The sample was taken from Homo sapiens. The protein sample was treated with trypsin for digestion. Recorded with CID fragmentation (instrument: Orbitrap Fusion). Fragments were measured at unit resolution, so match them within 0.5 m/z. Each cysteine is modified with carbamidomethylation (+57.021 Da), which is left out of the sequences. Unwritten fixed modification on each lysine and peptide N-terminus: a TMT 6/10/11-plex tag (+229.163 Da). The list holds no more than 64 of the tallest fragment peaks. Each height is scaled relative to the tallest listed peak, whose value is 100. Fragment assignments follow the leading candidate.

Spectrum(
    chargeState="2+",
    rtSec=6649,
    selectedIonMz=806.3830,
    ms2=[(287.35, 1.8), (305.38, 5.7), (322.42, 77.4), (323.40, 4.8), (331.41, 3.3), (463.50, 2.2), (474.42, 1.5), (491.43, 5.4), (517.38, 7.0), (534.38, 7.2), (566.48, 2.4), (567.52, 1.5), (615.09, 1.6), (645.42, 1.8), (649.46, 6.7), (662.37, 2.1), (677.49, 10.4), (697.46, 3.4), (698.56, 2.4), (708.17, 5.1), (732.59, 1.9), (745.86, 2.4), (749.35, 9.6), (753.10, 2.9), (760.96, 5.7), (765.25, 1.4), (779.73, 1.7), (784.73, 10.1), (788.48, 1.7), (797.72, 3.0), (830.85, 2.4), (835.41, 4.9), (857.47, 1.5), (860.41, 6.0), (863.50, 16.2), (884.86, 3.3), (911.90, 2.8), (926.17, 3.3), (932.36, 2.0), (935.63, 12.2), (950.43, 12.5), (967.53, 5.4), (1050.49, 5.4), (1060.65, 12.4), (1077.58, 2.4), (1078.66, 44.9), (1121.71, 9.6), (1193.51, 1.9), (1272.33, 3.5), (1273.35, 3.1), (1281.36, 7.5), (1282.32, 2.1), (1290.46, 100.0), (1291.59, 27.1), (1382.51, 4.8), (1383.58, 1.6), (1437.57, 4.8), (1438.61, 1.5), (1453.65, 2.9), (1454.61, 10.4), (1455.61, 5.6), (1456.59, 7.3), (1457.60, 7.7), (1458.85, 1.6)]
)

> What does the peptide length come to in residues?
Residue count: 10.

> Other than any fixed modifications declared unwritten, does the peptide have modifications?
No, none.

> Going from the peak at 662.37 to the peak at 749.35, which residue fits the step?
The difference is 86.98, which corresponds to serine (S), residue mass 87.03.

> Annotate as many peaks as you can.
305.38 → y2-NH3
322.42 → y2
331.41 → b1
463.50 → a2
491.43 → b2
517.38 → y4-NH3
534.38 → y4
649.46 → a3
662.37 → y5
677.49 → b3
749.35 → y6
797.72 → prec-H2O²⁺
835.41 → a4
863.50 → b4
935.63 → y7
950.43 → b5
1060.65 → b6-H2O
1078.66 → b6
1121.71 → y8
1290.46 → b8
1291.59 → b8+i

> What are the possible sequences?
  TCWWSQPDFR (99%)